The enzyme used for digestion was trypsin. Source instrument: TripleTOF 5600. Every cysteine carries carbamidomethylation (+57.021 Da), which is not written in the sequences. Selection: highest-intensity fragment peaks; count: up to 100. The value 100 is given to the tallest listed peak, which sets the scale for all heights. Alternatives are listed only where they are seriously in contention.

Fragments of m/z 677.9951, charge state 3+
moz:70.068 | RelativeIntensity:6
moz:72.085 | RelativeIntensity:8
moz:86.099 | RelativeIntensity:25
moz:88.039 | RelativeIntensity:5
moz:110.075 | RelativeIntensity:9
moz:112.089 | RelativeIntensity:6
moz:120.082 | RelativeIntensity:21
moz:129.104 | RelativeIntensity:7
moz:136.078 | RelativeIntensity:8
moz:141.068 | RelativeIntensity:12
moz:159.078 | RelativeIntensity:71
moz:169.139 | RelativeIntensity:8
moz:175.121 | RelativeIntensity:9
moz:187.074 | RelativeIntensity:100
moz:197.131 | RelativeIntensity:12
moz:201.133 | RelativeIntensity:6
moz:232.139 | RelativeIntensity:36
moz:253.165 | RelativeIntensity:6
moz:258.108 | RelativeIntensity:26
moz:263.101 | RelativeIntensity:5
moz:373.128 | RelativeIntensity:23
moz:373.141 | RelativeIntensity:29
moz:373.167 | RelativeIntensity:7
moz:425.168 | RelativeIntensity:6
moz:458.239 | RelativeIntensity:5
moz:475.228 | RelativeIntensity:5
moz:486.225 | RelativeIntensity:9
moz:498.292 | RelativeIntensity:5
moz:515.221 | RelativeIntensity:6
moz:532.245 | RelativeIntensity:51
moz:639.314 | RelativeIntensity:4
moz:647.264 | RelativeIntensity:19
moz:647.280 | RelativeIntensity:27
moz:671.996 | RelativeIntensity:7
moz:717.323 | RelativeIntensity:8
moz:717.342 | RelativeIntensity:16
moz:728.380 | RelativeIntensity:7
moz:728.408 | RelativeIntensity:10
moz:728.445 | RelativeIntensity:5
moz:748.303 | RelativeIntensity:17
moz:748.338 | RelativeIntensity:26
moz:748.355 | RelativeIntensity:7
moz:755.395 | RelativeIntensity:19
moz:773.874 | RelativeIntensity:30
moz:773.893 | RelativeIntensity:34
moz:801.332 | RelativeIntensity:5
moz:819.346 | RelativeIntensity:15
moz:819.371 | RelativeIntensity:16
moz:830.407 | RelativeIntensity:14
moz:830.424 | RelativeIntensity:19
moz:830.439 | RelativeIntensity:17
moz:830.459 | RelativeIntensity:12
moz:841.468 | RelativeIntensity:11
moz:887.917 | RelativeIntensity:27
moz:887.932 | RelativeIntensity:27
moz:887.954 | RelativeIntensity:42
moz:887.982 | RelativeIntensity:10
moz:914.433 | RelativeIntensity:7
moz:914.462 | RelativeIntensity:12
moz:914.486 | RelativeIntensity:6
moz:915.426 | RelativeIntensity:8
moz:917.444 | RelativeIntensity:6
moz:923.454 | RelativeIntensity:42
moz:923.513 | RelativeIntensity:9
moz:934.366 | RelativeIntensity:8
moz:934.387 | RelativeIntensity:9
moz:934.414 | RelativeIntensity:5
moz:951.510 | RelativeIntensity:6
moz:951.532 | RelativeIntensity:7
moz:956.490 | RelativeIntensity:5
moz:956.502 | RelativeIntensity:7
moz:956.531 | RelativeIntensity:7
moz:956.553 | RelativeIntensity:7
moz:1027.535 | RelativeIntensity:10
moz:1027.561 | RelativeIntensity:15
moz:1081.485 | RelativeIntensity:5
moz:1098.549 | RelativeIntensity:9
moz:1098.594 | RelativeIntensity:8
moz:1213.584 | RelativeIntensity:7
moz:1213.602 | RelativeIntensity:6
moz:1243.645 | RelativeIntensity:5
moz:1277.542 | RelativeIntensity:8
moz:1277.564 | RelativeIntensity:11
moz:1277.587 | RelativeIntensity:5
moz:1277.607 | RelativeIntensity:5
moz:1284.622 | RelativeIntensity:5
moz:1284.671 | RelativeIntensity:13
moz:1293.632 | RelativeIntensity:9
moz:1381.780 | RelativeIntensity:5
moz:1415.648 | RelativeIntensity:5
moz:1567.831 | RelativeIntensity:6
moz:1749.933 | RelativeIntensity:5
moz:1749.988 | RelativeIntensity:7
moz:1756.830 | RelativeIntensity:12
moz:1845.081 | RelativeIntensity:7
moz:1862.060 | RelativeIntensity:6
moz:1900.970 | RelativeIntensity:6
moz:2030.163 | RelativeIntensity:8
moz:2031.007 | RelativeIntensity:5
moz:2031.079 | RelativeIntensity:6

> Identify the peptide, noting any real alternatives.
DAADILRPVFDATDGQDGR
Est. probability: 99%

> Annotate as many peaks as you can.
175.121 y1 +R | 232.139 y2 +G | 475.228 y4 +QD | 532.245 y5 +G | 647.280 y6 +D | 819.371 y8 +AT | 934.387 y9 +D | 1277.587 y12 +PVF | 717.342 y13^2 +R | 773.893 y14^2 +L | 830.424 y15^2 +I | 887.932 y16^2 +D | 923.454 y17^2 +A | 187.074 b2 +DA | 258.108 b3 +A | 373.141 b4 +D | 486.225 b5 +I | 755.395 b7 +LR | 951.532 b9 +PV | 1098.594 b10 +F | 1213.602 b11 +D | 1284.671 b12 +A | 515.221 y5-17 | 1415.648 y13-18 | 1756.830 y16-18 | 914.462 y17-18^2 | 88.039 a1 | 159.078 a2 | 671.996 p-18^3 | 197.131 PV internal | 263.101 FD internal | 70.068 imm. P | 86.099 imm. L/I | 120.082 imm. F

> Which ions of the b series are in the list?
b2, b3, b4, b5, b7, b9, b10, b11 and b12.